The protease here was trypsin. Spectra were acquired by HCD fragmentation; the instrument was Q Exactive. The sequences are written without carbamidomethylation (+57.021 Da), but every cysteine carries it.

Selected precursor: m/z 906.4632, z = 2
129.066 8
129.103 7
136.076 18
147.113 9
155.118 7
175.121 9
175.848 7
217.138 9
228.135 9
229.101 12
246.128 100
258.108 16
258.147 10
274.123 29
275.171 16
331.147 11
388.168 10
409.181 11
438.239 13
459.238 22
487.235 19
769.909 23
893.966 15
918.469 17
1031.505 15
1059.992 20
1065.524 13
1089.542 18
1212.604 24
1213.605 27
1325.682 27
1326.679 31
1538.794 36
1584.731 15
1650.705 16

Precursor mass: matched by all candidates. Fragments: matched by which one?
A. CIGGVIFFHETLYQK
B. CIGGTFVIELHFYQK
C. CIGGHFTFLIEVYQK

A, that is, CIGGVIFFHETLYQK.

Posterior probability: 99%
Assigned peaks: 129.10 [y1-H2O], 136.08 [imm Y], 147.11 [y1], 228.14 [internal IGG], 246.13 [a2], 258.15 [y2-NH3], 274.12 [b2], 275.17 [y2], 331.15 [b3], 388.17 [b4], 438.24 [y3], 459.24 [a5], 487.24 [b5], 769.91 [y13 2+], 918.47 [y7], 1031.51 [b9], 1065.52 [y8], 1212.60 [y9], 1213.61 [y9 13C], 1325.68 [y10], 1326.68 [y10 13C], 1538.79 [y13]